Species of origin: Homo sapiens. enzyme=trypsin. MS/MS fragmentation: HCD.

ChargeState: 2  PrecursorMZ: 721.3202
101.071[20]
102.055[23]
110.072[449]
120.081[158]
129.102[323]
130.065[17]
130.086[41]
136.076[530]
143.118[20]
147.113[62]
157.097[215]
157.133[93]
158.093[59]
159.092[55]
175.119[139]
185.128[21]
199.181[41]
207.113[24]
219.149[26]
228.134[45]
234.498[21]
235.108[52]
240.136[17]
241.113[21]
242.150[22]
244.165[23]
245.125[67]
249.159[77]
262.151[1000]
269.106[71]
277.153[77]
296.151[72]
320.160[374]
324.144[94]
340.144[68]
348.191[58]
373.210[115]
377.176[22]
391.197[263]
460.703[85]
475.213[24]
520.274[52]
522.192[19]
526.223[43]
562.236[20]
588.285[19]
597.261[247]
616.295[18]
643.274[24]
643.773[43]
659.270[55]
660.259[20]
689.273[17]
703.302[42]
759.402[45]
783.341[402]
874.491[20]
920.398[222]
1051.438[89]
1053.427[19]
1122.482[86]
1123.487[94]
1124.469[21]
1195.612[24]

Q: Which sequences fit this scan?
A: [Carbamyl]-IYAMHWGYDSR (0.99)

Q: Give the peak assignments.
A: immonium H = 110.072 | a1 = 129.102 | immonium Y = 136.076 | b1 = 157.097 | y1-NH3 = 158.093 | immonium W = 159.092 | y1 = 175.119 | internal-YA-CO = 207.113 | internal-YA = 235.108 | internal-MH-CO = 241.113 | y2-NH3 = 245.125 | y2 = 262.151 | internal-MH = 269.106 | internal-HW-CO = 296.151 | b2 = 320.160 | internal-HW = 324.144 | internal-AMH = 340.144 | y3 = 377.176 | b3 = 391.197 | y7^2 = 460.703 | y8^2 = 526.223 | y5 = 597.261 | y10^2 = 643.274 | y6 = 783.341 | y7 = 920.398 | y8 = 1051.438 | y9 = 1122.482 | y9+i = 1123.487

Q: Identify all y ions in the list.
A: y1, y2, y3, y5, y6, y7, y8, y9 and y10.

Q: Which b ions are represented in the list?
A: b1, b2 and b3.

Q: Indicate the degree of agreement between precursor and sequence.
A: Calc. m/z 721.3195, error +1.0 ppm.